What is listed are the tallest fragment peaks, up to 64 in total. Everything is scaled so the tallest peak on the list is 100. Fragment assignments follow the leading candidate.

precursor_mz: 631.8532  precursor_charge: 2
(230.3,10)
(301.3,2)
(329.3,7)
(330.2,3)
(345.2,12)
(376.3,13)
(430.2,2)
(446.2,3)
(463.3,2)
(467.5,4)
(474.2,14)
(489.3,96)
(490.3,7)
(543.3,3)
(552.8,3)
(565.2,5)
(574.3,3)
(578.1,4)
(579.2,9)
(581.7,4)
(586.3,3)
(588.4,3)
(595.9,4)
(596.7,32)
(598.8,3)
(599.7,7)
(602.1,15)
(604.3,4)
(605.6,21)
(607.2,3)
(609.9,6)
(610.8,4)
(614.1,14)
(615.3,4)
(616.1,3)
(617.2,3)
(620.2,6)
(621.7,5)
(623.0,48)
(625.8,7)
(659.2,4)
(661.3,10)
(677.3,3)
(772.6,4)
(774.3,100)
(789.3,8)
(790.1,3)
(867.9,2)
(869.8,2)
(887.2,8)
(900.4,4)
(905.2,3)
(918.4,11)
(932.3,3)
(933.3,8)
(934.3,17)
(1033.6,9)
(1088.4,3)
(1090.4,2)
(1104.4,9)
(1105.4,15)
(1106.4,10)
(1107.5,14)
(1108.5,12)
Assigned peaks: 774.3 b5+; 489.3 y2+; 623.0 p-H2O++; 602.1 b3+; 474.2 b2+; 376.3 y1+; 345.2 b1+; 918.4 y6+; 661.3 y4+; 887.2 b6+; 789.3 y5+; 490.3 y2+ iso1; 604.3 y3+; 659.2 b4+; 900.4 y6-H2O+; 586.3 y3-H2O+; 446.2 a2+; 790.1 y5+ iso1; 574.3 a3+
Candidate peptides:
1. [+229.1629]-DEQGDLK[+229.1629] | 99%
Formula: C48[13C]8H93N11[15N]2O19; Calculated mass: 1261.6920 Da; Precursor error: -0.1 ppm; Share of listed intensity explained: 55%; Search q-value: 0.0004; Organism: Mus musculus; Order not shown by the fragments: none

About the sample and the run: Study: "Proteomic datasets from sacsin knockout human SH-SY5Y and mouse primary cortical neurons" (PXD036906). Organism(s): Mus musculus. Protein digestion was performed with trypsin. The peptide ions were fragmented by CID. Expect fragment mass errors of up to 0.5 m/z.